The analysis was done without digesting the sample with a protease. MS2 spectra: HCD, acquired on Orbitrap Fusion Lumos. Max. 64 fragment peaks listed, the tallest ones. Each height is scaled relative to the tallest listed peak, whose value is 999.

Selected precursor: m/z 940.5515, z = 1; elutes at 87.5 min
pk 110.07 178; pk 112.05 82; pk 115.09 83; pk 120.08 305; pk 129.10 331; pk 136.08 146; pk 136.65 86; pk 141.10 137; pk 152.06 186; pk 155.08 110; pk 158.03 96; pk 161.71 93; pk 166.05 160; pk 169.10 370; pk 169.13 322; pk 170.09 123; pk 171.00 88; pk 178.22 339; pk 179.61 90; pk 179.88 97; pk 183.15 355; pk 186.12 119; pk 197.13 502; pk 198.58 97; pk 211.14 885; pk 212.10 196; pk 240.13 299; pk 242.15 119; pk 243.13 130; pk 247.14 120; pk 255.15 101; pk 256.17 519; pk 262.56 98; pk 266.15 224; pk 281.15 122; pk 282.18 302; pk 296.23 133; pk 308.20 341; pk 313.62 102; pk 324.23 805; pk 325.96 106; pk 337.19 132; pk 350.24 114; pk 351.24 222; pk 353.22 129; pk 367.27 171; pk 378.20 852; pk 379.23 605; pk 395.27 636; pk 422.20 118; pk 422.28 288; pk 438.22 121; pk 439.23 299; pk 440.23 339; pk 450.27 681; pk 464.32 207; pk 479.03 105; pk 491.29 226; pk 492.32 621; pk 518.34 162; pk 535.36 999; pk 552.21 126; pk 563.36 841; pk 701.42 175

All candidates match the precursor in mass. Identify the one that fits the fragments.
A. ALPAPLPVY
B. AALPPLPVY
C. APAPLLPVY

Choice C, APAPLLPVY. b and y ions matched in the spectrum: 7 for A, 7 for B and 9 for C.

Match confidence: 0.99
Fragment ions: [(281.15, "y2"), (378.20, "y3"), (491.29, "y4"), (701.42, "y6"), (169.10, "b2"), (240.13, "b3"), (337.19, "b4"), (450.27, "b5"), (563.36, "b6"), (141.10, "a2"), (422.28, "a5"), (535.36, "a6"), (266.15, "int(PAP)"), (282.18, "int(APL)"), (324.23, "int(PLL)"), (379.23, "int(PAPL)"), (395.27, "int(APLL)"), (492.32, "int(PAPLL)"), (136.08, "imm(Y)")]